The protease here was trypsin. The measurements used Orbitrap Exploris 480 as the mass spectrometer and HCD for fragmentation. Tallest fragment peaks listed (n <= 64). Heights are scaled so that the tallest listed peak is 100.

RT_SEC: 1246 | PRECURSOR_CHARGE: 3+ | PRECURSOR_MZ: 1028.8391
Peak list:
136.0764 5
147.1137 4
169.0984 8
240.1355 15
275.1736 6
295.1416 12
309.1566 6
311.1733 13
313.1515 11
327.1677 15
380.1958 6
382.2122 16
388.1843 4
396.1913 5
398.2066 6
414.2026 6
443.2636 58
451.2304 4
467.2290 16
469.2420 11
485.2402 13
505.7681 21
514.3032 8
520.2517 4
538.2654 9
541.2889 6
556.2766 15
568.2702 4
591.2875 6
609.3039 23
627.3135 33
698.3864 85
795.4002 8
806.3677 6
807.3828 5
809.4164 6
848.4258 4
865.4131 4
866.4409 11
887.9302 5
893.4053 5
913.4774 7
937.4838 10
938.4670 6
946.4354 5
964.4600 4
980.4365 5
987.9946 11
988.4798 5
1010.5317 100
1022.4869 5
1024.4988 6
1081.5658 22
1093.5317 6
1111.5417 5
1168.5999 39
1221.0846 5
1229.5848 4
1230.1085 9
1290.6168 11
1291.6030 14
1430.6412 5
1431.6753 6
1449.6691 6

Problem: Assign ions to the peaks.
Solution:
ion	m/z
Y immonium	136.0764
y1	147.1137
int AP	169.0984
b3	240.1355
y3	275.1736
int PSQ-H2O	295.1416
b4	311.1733
int PSQ	313.1515
int PAAS	327.1677
b5	382.2122
int PAAAS	398.2066
int PAASS	414.2026
y5	443.2636
b6-H2O	451.2304
b6	469.2420
int PAASSA	485.2402
y11²⁺	505.7681
y6	514.3032
b7-H2O	538.2654
y12²⁺	541.2889
b7	556.2766
b8-H2O	609.3039
b8	627.3135
y8	698.3864
b10	795.4002
y9-NH3	809.4164
b11-H2O	848.4258
b11	866.4409
y10	913.4774
b12	937.4838
y11	1010.5317
y22-NH3²⁺	1022.4869
y12	1081.5658
b14-H2O	1093.5317
b14	1111.5417
y13	1168.5999
y27-NH3²⁺	1221.0846

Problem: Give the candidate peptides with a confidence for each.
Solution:
1. AAPAASSAPAAASSPSYSGSNLSAPSQPSAPAGAK, probability 99%